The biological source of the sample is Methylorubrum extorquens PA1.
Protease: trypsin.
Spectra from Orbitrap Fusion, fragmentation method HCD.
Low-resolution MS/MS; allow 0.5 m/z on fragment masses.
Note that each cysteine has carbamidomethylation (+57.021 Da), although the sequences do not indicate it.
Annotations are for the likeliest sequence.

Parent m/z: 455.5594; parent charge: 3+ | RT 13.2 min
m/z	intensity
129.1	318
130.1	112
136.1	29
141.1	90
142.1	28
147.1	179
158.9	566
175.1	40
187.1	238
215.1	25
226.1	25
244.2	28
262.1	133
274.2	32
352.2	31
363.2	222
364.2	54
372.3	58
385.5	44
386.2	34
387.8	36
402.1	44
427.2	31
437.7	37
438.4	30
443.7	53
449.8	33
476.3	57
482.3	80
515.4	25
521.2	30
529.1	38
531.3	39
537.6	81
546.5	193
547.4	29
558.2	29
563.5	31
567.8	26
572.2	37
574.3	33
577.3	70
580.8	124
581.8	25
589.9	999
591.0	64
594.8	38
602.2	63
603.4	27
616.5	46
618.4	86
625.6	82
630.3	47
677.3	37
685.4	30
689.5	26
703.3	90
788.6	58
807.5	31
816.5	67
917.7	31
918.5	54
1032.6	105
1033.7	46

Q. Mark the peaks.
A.
mz,ion
147.1,y1
262.1,y2
363.2,y3
476.3,y4
577.3,y5
807.5,y7
482.3,y8 2+
546.5,y9 2+
589.9,y10 2+
625.6,y11 2+
187.1,b2
274.2,b3
402.1,b4
558.2,b5
129.1,y1-H2O
244.2,y2-H2O
580.8,y10-H2O 2+
158.9,a2
364.2,y3 isotope

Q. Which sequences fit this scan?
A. DASQRTETITDK
Estimated confidence: 99%
Competing matches: none

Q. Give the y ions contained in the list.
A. y1, y2, y3, y4, y5, y7, y8, y9, y10 and y11.

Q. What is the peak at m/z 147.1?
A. That peak, m/z 147.1, is y1: the last residue (K), charge 1+.